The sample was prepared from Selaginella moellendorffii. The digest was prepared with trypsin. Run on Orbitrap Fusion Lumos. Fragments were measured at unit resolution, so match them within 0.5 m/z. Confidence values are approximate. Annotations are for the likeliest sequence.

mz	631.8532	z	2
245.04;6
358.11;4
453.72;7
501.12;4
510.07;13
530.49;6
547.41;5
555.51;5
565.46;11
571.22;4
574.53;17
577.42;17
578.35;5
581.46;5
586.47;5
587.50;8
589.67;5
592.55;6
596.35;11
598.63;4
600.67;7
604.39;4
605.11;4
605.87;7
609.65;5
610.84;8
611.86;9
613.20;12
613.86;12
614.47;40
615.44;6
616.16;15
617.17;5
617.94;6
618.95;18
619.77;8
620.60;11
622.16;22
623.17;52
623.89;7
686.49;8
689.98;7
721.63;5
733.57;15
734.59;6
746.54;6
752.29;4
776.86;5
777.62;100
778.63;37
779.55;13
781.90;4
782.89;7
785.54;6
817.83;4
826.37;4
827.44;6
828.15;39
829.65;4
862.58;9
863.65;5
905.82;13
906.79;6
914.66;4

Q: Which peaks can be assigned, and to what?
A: y5 581.46, y7 +PV 777.62, y9^2 +LK 510.07, y10^2 +E 574.53, b2 +DE 245.04, b3 +L 358.11, y10-18^2 or b5-18 565.46, precursor-18^2 623.17, y7 13C 778.63

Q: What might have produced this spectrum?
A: {"DELKPVVSTFK": "98%"}

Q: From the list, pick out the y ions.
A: y5, y7, y9 and y10.